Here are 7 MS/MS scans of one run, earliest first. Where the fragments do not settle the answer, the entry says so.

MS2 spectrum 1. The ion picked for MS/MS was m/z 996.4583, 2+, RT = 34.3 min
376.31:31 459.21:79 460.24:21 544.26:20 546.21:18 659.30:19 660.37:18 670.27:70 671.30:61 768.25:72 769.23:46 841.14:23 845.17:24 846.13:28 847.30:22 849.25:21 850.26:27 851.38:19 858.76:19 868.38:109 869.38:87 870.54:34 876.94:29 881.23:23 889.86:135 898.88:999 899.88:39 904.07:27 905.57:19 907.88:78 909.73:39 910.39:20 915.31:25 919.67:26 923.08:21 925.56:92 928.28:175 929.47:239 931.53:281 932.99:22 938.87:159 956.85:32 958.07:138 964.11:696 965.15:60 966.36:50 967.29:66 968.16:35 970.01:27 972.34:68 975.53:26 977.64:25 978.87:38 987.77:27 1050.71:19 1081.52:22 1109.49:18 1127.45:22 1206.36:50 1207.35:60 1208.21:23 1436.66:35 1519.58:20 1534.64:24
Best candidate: (tmt)-GGDSIGET(ph)PTPGAS(ph)K(tmt), probability 0.85; else another sequence or form, probability 0.15
Chemical formula: C72[13C]8H134N18[15N]2O34P2 | Monoisotopic mass: 1990.9056 Da | Explained intensity: 17% | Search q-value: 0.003
Peak annotations: 928.28 [b8-H3PO4], 868.38 [y7-H3PO4], 869.38 [y6], 459.21 [b3], 768.25 [y5], 670.27 [y5-H3PO4], 671.30 [y4], 769.23 [y5 iso1], 870.54 [y6 iso1], 376.31 [y1], 460.24 [b3 iso1], 659.30 [b5], 546.21 [b4]

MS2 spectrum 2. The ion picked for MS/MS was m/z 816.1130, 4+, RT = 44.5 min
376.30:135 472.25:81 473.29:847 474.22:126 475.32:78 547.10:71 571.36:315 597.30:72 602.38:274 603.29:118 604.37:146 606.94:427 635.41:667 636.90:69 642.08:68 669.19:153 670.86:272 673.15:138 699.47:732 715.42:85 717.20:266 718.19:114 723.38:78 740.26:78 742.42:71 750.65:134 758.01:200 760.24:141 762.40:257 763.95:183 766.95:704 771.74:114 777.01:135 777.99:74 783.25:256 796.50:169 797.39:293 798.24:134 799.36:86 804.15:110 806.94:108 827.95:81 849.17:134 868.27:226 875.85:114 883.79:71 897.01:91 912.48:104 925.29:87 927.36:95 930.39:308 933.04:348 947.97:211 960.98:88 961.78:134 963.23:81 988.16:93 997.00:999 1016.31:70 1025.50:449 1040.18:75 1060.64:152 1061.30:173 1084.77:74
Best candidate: (ac)-AESGESGGPPGS(ph)QDSAAGAEGAGAPAAAASAEPK(tmt), probability 0.40; else (ac)-AESGESGGPPGSQDS(ph)AAGAEGAGAPAAAASAEPK(tmt), probability 0.25; else (ac)-AES(ph)GESGGPPGSQDSAAGAEGAGAPAAAASAEPK(tmt), probability 0.15; else (ac)-AESGES(ph)GGPPGSQDSAAGAEGAGAPAAAASAEPK(tmt), probability 0.10
Peak annotations for the leading candidate: 997.00 [b22^2+], 473.29 [y2], 699.47 [y14^2+], 635.41 [y12^2+], 1025.50 [b23^2+], 606.94 [y11^2+], 933.04 [b20^2+], 571.36 [y10^2+], 602.38 [y3], 670.86 [y13^2+], 717.20 [b8], 868.27 [b19^2+], 947.97 [b22-H3PO4^2+], 760.24 [y5], 376.30 [y1], 474.22 [y2 iso1], 718.19 [b8 iso1], 912.48 [b21-H3PO4^2+], 827.95 [y17^2+], 883.79 [b20-H3PO4^2+], 742.42 [y5-H2O], 1016.31 [b23-H2O^2+], 642.08 [b7-H2O]

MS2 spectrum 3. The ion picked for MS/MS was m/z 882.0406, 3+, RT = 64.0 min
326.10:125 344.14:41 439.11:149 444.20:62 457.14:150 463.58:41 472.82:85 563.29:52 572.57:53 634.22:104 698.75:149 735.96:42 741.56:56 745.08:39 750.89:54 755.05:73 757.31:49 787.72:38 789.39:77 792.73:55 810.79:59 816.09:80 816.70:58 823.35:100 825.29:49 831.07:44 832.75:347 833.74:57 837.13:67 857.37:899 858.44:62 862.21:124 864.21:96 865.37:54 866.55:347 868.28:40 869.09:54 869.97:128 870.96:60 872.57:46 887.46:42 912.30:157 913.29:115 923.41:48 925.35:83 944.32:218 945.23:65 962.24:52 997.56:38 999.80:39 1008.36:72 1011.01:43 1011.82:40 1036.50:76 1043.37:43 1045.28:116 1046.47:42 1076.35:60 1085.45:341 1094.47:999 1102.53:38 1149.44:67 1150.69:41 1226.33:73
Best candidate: (ac)-AETLPGS(ph)GDS(ph)GPGTASLGPGVAETGTR, probability 0.65; else (ac)-AETLPGSGDSGPGT(ph)AS(ph)LGPGVAETGTR, probability 0.15; else another sequence or form, probability 0.20
Peak annotations for the leading candidate: 1094.47 [y23^2+], 1085.45 [y23-H2O^2+], 944.32 [y10], 457.14 [b4], 439.11 [b4-H2O], 326.10 [b3-H2O], 634.22 [y6], 472.82 [y10^2+], 925.35 [y20-NH3^2+ or y20-H2O^2+], 945.23 [y10 iso1], 1076.35 [b11-H3PO4], 750.89 [b15^2+], 563.29 [y5], 887.46 [y9], 735.96 [y16^2+], 344.14 [b3]

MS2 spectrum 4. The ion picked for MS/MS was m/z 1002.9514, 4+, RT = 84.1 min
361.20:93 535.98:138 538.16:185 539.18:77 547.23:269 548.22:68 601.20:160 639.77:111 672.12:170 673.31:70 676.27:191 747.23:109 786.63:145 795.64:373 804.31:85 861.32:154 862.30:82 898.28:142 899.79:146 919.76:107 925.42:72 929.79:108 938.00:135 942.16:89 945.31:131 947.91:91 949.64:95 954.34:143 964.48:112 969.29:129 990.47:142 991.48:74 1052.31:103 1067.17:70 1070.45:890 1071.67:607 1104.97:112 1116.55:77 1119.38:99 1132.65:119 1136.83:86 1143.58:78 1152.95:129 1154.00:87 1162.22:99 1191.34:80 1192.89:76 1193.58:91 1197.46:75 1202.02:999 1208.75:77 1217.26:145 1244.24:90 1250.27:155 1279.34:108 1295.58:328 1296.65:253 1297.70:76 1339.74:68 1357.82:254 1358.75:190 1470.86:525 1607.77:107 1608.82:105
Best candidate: (tmt)-IEEAPEATPQPSQPGPSS(ph)PIS(ph)LSAEEENAEGEVSR, probability 0.25; else (tmt)-IEEAPEATPQPSQPGPSS(ph)PISLS(ph)AEEENAEGEVSR, probability 0.20; else (tmt)-IEEAPEATPQPSQPGPS(ph)S(ph)PISLSAEEENAEGEVSR, probability 0.15; else (tmt)-IEEAPEATPQPSQPGPS(ph)SPIS(ph)LSAEEENAEGEVSR, probability 0.10; else another sequence or form, probability 0.30
Peak annotations for the leading candidate: 1070.45 [b8], 1295.58 [b10], 547.23 [y5], 1357.82 [y25^2+], 676.27 [y6], 601.20 [b3], 861.32 [y8], 990.47 [y9], 898.28 [b6], 1152.95 [y21^2+ or b20-H2O^2+], 969.29 [b7], 964.48 [b17-H2O^2+], 747.23 [y7], 1607.77 [b13], 1608.82 [b13 iso1], 1162.22 [b20^2+], 1119.38 [y10], 361.20 [y3], 804.31 [b13^2+], 862.30 [y8 iso1], 991.48 [y9 iso1], 548.22 [y5 iso1]

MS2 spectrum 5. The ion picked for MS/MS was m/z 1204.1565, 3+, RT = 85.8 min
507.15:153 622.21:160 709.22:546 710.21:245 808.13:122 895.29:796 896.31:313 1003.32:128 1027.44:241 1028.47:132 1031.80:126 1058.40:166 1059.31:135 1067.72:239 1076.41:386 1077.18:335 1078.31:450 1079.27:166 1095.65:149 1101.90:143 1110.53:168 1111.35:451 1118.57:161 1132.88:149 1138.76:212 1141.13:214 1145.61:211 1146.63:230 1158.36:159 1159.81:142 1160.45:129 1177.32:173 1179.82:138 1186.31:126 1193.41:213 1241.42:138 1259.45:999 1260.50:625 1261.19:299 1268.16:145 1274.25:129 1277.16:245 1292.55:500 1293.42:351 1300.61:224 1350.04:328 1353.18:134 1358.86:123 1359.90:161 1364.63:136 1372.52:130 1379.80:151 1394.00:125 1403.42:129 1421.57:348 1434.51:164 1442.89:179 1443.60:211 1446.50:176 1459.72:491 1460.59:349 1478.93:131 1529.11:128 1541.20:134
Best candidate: (tmt)-SSSEDDDLDVES(ph)DFDDASINSYSVSDGSTSR, probability 0.85; else another sequence or form, probability 0.15
Chemical formula: C139[13C]4H218N36[15N]O70P | Monoisotopic mass: 3609.4478 Da | Explained intensity: 58% | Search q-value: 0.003
Peak annotations: 1259.45 [y12], 895.29 [y9], 1260.50 [y12 iso1], 709.22 [y7], 1292.55 [b10], 1459.72 [y14], 1078.31 [b8], 1076.41 [b17^2+], 1293.42 [b10 iso1], 1460.59 [y14 iso1], 1421.57 [b11], 896.31 [y9 iso1], 710.21 [y7 iso1], 1277.16 [b21^2+], 1027.44 [b17-H3PO4^2+], 1193.41 [b9], 1079.27 [b8 iso1], 1058.40 [y10], 622.21 [y6], 507.15 [y5], 1095.65 [y20^2+], 1268.16 [b21-H2O^2+], 1159.81 [y21^2+], 1241.42 [y12-H2O], 1059.31 [y10 iso1], 1353.18 [b23-H3PO4^2+], 1372.52 [y13], 1403.42 [b11-H2O], 1031.80 [b16-H2O^2+]

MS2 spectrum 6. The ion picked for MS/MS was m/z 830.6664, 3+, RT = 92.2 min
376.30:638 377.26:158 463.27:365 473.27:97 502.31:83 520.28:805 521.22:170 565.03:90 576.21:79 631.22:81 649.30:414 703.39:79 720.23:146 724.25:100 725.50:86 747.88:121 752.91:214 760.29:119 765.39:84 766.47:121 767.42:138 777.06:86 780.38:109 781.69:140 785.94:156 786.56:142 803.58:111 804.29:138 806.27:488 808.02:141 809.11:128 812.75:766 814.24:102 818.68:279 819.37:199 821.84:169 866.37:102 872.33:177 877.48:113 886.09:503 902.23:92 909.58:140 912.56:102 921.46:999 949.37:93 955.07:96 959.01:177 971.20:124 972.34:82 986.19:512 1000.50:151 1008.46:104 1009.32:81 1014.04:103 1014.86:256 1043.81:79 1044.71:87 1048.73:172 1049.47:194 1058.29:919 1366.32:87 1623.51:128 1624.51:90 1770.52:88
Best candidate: (ac)-M(ox)EDMNEYS(ph)NIEEFAEGSK(tmt), probability 0.60; else (ac)-MEDM(ox)NEYS(ph)NIEEFAEGSK(tmt), probability 0.35
Peak annotations for the leading candidate: 921.46 [b14^2+], 1058.29 [b17^2+], 520.28 [y3], 812.75 [b12^2+], 376.30 [y1], 986.19 [b15^2+], 886.09 [b13^2+], 649.30 [y4], 463.27 [y2], 872.33 [b14-H3PO4^2+], 521.22 [y3 iso1], 377.26 [y1 iso1], 720.23 [y5], 1623.51 [b12], 971.20 [b7], 747.88 [b11^2+], 760.29 [y11^2+], 1624.51 [b12 iso1], 565.03 [b4], 1770.52 [b13], 502.31 [y3-H2O], 972.34 [b7 iso1], 703.39 [y5-NH3]

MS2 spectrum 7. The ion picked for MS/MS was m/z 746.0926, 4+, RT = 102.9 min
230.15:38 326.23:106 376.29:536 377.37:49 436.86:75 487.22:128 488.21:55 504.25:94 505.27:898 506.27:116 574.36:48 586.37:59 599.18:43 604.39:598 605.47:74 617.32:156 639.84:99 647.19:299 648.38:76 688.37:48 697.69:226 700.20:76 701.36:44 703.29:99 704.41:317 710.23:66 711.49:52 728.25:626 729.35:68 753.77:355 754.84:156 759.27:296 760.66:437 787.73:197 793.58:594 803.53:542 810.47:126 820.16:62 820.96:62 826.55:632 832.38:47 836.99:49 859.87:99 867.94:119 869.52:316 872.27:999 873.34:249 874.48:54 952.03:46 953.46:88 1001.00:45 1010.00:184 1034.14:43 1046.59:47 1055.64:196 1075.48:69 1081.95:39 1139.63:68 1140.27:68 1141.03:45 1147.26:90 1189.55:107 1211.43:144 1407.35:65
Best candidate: (tmt)-EQNSALPTS(ph)S(ph)QDEELMEVVEK(tmt), probability 0.55; else (tmt)-EQNSALPT(ph)SS(ph)QDEELMEVVEK(tmt), probability 0.25; else (tmt)-EQNSALPT(ph)S(ph)SQDEELMEVVEK(tmt), probability 0.15
Peak annotations for the leading candidate: 872.27 [b6], 505.27 [y2], 604.39 [y3], 376.29 [y1], 759.27 [b5], 873.34 [b6 iso1], 1055.64 [y15^2+], 1010.00 [b15^2+], 487.22 [b2], 506.27 [y2 iso1], 1189.55 [b18^2+], 703.29 [y4], 1147.26 [y17^2+], 953.46 [b14^2+], 605.47 [y3 iso1], 1075.48 [b16^2+], 1139.63 [b9-H3PO4], 586.37 [y3-H2O], 377.37 [y1 iso1], 688.37 [b4], 832.38 [y5], 1046.59 [y15-H2O^2+], 1001.00 [b15-H2O^2+]

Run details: Source organism: Homo sapiens. Sample conditions: strain: HEK293T; material: cells; extract: phosphopeptide enrichment (Fe-NTA); fraction: 2. Digestion enzyme: trypsin. Acquisition: CID on Orbitrap Fusion Lumos. The fragment scans are low resolution (about ±0.5 m/z).